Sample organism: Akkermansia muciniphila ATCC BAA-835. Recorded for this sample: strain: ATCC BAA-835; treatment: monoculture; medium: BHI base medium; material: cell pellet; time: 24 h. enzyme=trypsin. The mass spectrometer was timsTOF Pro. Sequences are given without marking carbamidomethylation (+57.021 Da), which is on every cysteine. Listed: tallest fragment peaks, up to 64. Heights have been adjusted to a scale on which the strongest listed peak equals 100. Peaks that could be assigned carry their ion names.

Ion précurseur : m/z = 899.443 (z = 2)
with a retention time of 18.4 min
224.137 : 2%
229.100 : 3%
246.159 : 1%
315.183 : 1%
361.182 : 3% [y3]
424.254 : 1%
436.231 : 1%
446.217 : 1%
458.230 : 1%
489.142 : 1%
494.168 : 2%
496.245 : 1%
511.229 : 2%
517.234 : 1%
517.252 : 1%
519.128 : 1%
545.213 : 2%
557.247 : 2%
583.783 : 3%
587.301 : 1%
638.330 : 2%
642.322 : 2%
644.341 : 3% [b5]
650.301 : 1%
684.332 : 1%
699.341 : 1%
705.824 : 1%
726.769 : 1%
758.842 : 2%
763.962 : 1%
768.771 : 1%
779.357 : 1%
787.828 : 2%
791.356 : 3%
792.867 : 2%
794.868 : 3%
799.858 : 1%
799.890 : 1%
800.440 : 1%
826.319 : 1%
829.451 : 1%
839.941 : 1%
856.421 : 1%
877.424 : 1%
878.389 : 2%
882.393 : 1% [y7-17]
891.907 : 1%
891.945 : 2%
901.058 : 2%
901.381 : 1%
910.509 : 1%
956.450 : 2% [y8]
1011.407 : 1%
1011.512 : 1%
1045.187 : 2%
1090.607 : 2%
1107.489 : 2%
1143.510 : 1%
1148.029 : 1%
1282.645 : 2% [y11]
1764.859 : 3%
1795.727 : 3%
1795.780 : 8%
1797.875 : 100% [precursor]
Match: TVEWKPTGFYLN[+0.9840]GER
Est. probability: 25%
Other possibilities: something unlisted (confidence 75%)
Neutral mass: 1796.871 Da